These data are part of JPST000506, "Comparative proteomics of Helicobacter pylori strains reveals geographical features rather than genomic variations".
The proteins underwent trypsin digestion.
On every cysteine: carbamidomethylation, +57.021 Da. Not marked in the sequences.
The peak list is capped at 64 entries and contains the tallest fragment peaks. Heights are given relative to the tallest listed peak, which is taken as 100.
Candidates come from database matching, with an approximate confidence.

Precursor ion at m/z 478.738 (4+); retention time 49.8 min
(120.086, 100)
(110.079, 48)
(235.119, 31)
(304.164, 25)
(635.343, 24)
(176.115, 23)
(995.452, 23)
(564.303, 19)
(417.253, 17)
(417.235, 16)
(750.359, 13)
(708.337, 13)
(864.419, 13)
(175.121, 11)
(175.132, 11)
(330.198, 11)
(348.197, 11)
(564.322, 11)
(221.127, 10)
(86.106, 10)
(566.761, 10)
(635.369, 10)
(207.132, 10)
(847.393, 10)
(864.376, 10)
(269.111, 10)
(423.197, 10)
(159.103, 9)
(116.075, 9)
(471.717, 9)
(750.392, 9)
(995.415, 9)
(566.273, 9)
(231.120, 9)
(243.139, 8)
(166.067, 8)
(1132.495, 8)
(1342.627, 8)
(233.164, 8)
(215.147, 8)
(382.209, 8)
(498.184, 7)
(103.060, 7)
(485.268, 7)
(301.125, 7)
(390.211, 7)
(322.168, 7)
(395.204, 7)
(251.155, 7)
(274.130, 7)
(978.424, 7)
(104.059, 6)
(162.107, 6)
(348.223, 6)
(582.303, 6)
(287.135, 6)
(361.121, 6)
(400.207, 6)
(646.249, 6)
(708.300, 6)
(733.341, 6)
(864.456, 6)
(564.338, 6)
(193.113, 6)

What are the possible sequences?
FTSPHPLHMNDAFLER (high)

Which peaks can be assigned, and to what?
175.121 = y1, 221.127 = a2, 231.120 = b2-H2O, 287.135 = y2-NH3, 304.164 = y2, 348.197 = internal-HPL, 361.121 = internal-MND, 400.207 = y3-NH3, 417.253 = y3, 423.197 = internal-TSPH, 485.268 = internal-HPLH, 564.322 = y4, 566.761 = y9(2+), 635.343 = y5, 733.341 = y6-NH3, 750.392 = y6, 847.393 = y7-NH3, 864.419 = y7, 978.424 = y8-NH3, 995.452 = y8, 1132.495 = y9, 1342.627 = y11

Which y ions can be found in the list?
y1, y2, y3, y4, y5, y6, y7, y8, y9 and y11.

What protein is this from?
tRNA-2-methylthio-N(6)-dimethylallyladenosine synthase (miaB, Q9ZMG6, Helicobacter pylori), residues 228 to 243.